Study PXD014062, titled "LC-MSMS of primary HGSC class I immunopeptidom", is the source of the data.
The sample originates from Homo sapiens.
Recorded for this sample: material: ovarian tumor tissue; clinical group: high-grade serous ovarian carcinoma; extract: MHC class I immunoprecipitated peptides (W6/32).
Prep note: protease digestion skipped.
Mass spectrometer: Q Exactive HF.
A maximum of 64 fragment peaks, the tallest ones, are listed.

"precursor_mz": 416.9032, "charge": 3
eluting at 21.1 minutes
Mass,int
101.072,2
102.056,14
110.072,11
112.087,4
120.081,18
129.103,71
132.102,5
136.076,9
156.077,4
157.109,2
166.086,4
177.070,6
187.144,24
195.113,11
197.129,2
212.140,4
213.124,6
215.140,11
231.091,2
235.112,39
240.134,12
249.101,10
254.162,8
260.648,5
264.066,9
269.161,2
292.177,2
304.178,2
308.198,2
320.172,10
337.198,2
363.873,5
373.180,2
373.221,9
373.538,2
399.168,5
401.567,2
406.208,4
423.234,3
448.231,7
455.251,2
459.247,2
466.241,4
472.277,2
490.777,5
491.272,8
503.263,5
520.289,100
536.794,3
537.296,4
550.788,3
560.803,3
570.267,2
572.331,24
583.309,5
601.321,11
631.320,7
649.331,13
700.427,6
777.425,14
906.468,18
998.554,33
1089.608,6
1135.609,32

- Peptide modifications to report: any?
  No modification to report.

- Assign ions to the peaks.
  520.289 = y4 | 120.081 = Imm-F | 906.468 = y7 | 102.056 = Imm-E | 777.425 = y6 | 649.331 = y5 | 631.320 = y5-H2O | 213.124 = b2-NH3 | 503.263 = y4-NH3 | 260.648 = y4²⁺ | 166.086 = y1 | 406.208 = y3-NH3 | 212.140 = b2-H2O | 112.087 = Imm-R-NH3 | 423.234 = y3 | 560.803 = y9²⁺ | 472.277 = b4 | 455.251 = b4-NH3 | 292.177 = b5-NH3²⁺

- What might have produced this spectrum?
  KTLEKEPRTF
Estimated confidence: very strong

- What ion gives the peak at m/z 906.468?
  At m/z 906.468: y7, corresponding to the last 7 residues (EKEPRTF), charge 1+.